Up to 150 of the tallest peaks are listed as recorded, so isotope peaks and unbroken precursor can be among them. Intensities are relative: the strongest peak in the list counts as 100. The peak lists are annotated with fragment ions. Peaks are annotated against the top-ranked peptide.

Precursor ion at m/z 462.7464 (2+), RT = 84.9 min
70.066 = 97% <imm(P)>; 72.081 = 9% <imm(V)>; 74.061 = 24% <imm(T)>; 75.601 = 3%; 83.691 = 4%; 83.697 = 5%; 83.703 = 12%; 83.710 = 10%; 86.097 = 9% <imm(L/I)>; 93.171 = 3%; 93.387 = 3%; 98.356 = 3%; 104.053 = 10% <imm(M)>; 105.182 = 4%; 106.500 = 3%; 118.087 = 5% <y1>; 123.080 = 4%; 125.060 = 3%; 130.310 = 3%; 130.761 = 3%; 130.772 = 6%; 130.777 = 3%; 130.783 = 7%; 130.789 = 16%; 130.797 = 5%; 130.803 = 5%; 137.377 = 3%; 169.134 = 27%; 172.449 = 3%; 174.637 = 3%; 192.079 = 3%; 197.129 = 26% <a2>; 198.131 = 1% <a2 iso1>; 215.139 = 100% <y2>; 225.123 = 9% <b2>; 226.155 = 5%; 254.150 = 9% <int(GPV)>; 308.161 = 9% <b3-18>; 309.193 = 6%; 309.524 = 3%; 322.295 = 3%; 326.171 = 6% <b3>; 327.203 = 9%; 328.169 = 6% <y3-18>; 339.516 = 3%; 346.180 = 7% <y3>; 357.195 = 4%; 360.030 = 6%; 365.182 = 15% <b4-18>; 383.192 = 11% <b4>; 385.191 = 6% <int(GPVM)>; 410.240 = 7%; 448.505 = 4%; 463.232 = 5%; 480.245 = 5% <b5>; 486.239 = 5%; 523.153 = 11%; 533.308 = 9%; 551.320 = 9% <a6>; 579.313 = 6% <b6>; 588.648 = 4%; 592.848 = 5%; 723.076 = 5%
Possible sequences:
  (-17.03)-QLTGPVMPV (very high)
Calculated mass: 923.4786 Da
Mass error: -0.4 ppm
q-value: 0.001

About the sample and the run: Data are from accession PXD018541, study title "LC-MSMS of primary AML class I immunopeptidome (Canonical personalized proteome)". The specimen is from Homo sapiens. Recorded for this sample: material: leukemic blasts; clinical group: acute myeloid leukemia; extract: MHC class I peptides. Protease: none. Run on Q Exactive HF.